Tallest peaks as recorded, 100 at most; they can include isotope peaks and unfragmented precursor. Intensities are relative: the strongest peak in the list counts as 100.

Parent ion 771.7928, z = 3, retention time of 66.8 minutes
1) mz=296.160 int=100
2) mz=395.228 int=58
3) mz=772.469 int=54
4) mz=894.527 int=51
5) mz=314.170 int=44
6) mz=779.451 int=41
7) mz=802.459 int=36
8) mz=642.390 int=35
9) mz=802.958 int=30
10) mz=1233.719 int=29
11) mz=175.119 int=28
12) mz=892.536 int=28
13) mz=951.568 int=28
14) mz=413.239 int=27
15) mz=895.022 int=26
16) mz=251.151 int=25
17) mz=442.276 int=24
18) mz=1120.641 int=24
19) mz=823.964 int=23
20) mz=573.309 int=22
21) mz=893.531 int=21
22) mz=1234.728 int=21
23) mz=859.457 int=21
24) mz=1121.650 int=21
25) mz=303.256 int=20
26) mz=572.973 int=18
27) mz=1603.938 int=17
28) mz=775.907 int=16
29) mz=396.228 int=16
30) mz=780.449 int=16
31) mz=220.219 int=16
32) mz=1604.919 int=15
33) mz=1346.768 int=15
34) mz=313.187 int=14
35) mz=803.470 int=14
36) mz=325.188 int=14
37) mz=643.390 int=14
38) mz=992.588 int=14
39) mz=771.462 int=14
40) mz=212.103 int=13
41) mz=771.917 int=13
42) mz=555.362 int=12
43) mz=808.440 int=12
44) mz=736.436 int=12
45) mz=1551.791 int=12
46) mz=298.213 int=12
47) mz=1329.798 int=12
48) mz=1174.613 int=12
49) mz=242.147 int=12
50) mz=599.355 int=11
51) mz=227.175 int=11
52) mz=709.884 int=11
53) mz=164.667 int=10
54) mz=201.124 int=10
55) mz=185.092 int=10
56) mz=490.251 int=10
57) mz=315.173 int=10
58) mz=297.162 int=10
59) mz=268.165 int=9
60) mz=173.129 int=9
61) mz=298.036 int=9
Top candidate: EK[+56.0262]VIK[+56.0262]GAEILEVLHSLPAVR
Certainty: 90%
Chemical formula: C106H181N27O30
Calculated monoisotopic mass: 2312.3468 Da
Precursor mass error: +4.2 ppm
Share of listed intensity explained: 66%
Backbone bonds with an ion: 12 of 19
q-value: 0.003
From protein: 26S proteasome non-ATPase regulatory subunit 6 (PSMD6, Q15008)
Peak labels: 175.12 -> y1, 442.28 -> y4, 555.36 -> y5, 642.39 -> y6, 779.45 -> y7, 892.54 -> y8, 1120.64 -> y10, 1233.72 -> y11, 1603.94 -> y15, 802.46 -> y15^2, 894.53 -> y16^2, 314.17 -> b2, 413.24 -> b3, 313.19 -> y6-NH3^2, 1329.80 -> y12-NH3, 296.16 -> b2-H2O, 395.23 -> b3-H2O, 173.13 -> internal SL-CO, 201.12 -> internal SL, 227.18 -> internal IL, 242.15 -> internal K[+56.0262]G, 251.15 -> internal LH, 268.17 -> internal PAV, 298.21 -> internal IK[+56.0262], 297.16 -> b2-H2O iso1, 315.17 -> b2 iso1, 396.23 -> b3-H2O iso1, 643.39 -> y6 iso1, 780.45 -> y7 iso1, 802.96 -> y15^2 iso1, 893.53 -> y8 iso1, 895.02 -> y16^2 iso1, 1121.65 -> y10 iso1, 1234.73 -> y11 iso1

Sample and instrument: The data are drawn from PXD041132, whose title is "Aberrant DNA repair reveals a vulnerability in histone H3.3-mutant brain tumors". Sample source (organism): Homo sapiens. Experimental condition: run type: blank. Enzyme used for proteolysis: trypsin. Mass spectrometer: Q Exactive HF. Fragmentation method: HCD.